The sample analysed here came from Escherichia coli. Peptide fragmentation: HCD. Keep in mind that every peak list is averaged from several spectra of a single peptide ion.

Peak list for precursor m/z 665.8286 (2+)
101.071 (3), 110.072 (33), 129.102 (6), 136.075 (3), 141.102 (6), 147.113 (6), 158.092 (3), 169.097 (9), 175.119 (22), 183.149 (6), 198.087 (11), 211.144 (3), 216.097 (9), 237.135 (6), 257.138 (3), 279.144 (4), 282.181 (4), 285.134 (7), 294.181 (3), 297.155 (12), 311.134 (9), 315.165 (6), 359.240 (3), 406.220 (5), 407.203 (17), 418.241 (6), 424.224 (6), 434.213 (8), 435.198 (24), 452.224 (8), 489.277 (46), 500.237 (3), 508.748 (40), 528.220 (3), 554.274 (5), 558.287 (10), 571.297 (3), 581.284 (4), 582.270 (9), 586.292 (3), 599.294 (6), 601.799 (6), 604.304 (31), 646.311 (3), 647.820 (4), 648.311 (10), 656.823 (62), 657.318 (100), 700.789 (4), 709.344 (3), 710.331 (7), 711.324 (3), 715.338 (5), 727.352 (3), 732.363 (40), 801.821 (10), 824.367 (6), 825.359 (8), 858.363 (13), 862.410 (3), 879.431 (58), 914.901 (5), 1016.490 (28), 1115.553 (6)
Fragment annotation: 101.07 -> a1, 110.07 -> Imm-H, 158.09 -> y1-NH3, 175.12 -> y1, 198.09 -> b2-H2O, 216.10 -> b2, 237.14 -> int. VH, 257.14 -> int. HF-CO, 285.13 -> int. HF, 297.16 -> b3-H2O, 315.17 -> b3, 418.24 -> y4, 424.22 -> a4, 434.21 -> b4-H2O, 435.20 -> b4-NH3, 452.22 -> b4, 489.28 -> y5, 500.24 -> y9-NH3(2+), 508.75 -> y9(2+), 528.22 -> int. HFQN(deam), 558.29 -> y10(2+), 571.30 -> a5, 581.28 -> b5-H2O, 582.27 -> b5-NH3, 586.29 -> y6-H2O, 599.29 -> b5, 601.80 -> y11(2+), 604.30 -> y6, 656.82 -> precursor-H2O(2+), 657.32 -> precursor-NH3(2+), 709.34 -> b6-H2O, 710.33 -> b6-NH3, 711.32 -> b6-NH3+i, 715.34 -> y7-NH3, 727.35 -> b6, 732.36 -> y7, 824.37 -> b7-H2O, 825.36 -> b7-NH3, 862.41 -> y8-NH3, 879.43 -> y8, 1016.49 -> y9, 1115.55 -> y10
Assignment: QSVHFQN(deam)ASGVR
Assignment confidence: near certain, 99%
Close rivals: n/a
Molecular formula: C56H87N19O19; Calculated mass: 1329.6426 Da; Matched intensity: 83%; Protein: Cytochrome c-type protein TorC (torC, P33226)